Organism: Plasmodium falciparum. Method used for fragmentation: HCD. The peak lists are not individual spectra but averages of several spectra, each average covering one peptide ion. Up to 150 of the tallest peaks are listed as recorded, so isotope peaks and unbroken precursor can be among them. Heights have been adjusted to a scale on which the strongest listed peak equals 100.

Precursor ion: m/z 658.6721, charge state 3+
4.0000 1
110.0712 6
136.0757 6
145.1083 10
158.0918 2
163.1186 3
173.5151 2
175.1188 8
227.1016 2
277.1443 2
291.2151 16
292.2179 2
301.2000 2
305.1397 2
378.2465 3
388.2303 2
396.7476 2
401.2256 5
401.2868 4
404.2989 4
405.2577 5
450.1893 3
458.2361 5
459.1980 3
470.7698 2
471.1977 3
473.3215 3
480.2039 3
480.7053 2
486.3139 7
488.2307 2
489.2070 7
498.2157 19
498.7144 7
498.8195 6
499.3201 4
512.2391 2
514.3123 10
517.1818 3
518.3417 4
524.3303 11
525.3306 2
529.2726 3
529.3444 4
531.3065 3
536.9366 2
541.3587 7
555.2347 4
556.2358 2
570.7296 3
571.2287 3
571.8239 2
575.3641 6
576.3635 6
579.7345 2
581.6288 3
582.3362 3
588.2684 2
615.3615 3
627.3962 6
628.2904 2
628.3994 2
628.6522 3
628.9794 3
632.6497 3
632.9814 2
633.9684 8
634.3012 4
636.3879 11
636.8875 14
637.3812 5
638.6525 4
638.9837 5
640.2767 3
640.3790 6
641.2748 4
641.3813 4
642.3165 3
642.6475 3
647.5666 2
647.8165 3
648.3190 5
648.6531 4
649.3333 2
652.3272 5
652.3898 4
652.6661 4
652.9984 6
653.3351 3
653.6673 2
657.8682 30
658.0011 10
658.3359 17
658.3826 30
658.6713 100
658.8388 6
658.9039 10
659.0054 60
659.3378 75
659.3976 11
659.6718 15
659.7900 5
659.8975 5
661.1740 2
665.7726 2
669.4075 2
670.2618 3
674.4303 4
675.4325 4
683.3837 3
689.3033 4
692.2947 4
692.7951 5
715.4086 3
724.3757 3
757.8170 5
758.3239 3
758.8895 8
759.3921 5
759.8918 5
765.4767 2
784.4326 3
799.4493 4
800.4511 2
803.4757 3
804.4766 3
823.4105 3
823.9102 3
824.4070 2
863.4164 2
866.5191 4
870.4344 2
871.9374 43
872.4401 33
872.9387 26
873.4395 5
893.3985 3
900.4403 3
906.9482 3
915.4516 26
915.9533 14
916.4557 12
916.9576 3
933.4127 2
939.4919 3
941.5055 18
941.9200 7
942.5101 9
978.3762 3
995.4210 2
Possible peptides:
#1 (itraq4)-SPEAC(cam)C(cam)ELTLQPLRR (confidence 99%)
PTMs: an iTRAQ 4-plex tag on the N-terminus, carbamidomethylation on C5 and carbamidomethylation on C6
Molecular formula: C79[13C]3H140N25[15N]O26S2
Backbone bonds with an ion: 8 of 14
Order taken from the database: C6-E7, L8-Q11, P12-R14
Labelled peaks: 145.1083 cleaved tag; 158.0918 y1-NH3; 175.1188 y1; 301.2000 a2; 458.2361 b3; 498.8195 y8^2; 499.3201 y8^2 iso1; 524.3303 y4-NH3; 525.3306 y4-NH3 iso1; 529.2726 b4; 541.3587 y4; 581.6288 y14^3; 652.3898 y5-NH3; 652.9984 prec-NH3^3; 653.3351 prec-NH3^3 iso1; 653.6673 prec-NH3^3 iso2; 658.6713 prec^3; 659.0054 prec^3 iso1; 659.3378 prec^3 iso2; 659.6718 prec^3 iso3; 689.3033 b5; 758.8895 y12^2; 759.3921 y12^2 iso1; 759.8918 y12^2 iso2; 765.4767 y6-NH3; 823.4105 y13^2; 823.9102 y13^2 iso1; 824.4070 y13^2 iso2; 863.4164 y14-NH3^2; 866.5191 y7-NH3; 871.9374 y14^2; 872.4401 y14^2 iso1; 872.9387 y14^2 iso2; 873.4395 y14^2 iso3; 900.4403 b14^2; 978.3762 b7